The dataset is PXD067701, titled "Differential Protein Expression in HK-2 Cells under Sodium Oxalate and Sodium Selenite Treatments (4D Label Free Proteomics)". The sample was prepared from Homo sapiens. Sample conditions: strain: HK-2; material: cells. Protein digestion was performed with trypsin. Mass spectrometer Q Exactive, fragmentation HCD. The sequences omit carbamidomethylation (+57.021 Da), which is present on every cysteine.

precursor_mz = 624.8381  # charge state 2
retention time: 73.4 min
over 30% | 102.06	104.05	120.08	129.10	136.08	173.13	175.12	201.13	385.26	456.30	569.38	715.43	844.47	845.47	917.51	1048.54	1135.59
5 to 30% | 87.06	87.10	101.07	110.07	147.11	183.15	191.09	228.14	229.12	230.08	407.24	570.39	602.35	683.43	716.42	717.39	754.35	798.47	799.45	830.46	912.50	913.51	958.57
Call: ISMSDIDLNLK
Reliability: 0.99
PTMs: none; Calculated monoisotopic mass: 1247.6431 Da; Precursor error: +14.8 ppm; Explained intensity: 36%; Cleavages seen: 6 of 10; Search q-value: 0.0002; Source protein: Neuroblast differentiation-associated protein AHNAK (AHNAK, Q09666); Organism: Homo sapiens; Observed mass: 1247.662 Da; Cleavage: one end was not made by the enzyme; Stretches of unproven order: I1-S2, D7-L10
Peak assignments: 87.06: imm N; 104.05: imm M; 129.10: y1-H2O; 147.11: y1; 173.13: a2; 201.13: b2; 602.35: y5; 715.43: y6; 830.46: y7; 917.51: y8; 1048.54: y9